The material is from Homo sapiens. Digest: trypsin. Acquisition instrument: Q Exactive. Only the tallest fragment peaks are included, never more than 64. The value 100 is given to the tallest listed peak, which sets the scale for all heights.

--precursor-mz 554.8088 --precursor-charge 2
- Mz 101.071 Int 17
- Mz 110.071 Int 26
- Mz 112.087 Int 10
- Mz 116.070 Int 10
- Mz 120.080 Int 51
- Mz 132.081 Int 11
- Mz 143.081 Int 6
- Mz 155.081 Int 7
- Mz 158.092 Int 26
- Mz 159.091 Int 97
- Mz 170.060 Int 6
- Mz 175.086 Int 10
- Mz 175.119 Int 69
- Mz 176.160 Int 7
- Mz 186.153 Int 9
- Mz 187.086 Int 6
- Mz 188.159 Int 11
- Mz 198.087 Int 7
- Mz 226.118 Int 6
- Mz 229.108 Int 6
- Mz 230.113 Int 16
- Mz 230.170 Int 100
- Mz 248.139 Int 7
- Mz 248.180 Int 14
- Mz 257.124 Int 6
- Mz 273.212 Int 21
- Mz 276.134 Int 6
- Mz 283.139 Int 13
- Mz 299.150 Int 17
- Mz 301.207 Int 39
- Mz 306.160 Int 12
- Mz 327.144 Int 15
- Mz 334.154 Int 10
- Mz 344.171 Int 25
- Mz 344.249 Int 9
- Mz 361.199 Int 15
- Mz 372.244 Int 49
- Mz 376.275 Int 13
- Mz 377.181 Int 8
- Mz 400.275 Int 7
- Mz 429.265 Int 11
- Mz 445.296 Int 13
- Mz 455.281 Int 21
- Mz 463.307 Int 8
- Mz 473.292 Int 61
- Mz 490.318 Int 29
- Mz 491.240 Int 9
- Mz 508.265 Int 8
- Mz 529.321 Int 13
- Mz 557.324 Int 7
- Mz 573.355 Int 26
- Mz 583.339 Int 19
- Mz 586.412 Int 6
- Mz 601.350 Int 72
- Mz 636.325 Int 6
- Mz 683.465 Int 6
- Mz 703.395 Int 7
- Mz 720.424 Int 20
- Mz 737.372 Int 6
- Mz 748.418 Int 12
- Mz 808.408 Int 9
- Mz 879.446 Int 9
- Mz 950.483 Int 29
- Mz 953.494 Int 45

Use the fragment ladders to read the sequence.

From precursor m/z 554.8088 and charge 2+, the neutral mass comes to 1107.603 Da.

y ladder as read from the C-terminus, with water plus a proton (19.018) as the base:
y1 175.119: +156.101 = R
y2 361.199: +186.080 = W
y3 508.265: +147.066 = F
y4 636.325: +128.060 = Q
y5 737.372: +101.047 = T
y6 808.408: +71.036 = A
Subtract the last y ion from the whole peptide (MH+): 300.20 = A with the terminal +229.16

From the N-terminus, the b series, with one proton (1.007) as its origin:
b1 301.207: +300.200 = A with the terminal +229.16
b2 372.244: +71.037 = A
b3 473.292: +101.048 = T
b4 601.350: +128.058 = Q
b5 748.418: +147.068 = F
What remains between the final b ion and the whole peptide (MH+, less water)? 342.18 = perhaps R + W (order unknown)

Peptide match (+229.16)-AATQFWR; calc. mass 1107.603 Da.

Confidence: almost certain, 99%
Ion assignments:
ion	m/z
y_1	175.119
y_2	361.199
y_3	508.265
y_4	636.325
y_5	737.372
y_6	808.408
b_1	301.207
b_2	372.244
b_3	473.292
b_4	601.350
b_5	748.418
y_1-NH3	158.092
y_2-NH3	344.171
y_3-NH3	491.240
b_3-H2O	455.281
b_4-H2O	583.339
a_1	273.212
a_2	344.249
a_3	445.296
a_4	573.355
a_5	720.424
TQ internal	230.113
QF-CO internal	248.139
QF internal	276.134
FW-CO internal	306.160
FW internal	334.154
TQF internal	377.181
immonium Q	101.071
immonium R-NH3	112.087
immonium F	120.080
immonium W	159.091
whole tag	230.170